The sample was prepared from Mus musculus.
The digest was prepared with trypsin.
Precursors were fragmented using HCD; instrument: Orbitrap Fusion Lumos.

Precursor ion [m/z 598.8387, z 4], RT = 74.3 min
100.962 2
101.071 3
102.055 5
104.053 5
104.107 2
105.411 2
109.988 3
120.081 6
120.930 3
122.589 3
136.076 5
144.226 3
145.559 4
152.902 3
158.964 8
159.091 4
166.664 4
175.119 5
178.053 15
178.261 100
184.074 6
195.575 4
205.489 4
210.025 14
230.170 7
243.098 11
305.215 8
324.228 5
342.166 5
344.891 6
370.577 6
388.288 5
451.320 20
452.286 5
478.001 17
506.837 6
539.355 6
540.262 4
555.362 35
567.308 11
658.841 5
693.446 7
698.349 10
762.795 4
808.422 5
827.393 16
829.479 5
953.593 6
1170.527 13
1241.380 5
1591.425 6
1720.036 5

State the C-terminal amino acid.
It is lysine (K).

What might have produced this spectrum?
1. [+304.2071]-FDMELDDLPK[+304.2071]EK[+304.2071] (prob. 99%)

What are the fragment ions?
102.055 is immonium E; 104.053 is immonium M; 120.081 is immonium F; 305.215 is intact tag; 370.577 is y4^3+; 451.320 is y1; 452.286 is b1; 506.837 is y3^2+; 555.362 is y4^2+; 567.308 is b2; 698.349 is b3; 827.393 is b4; 1170.527 is b7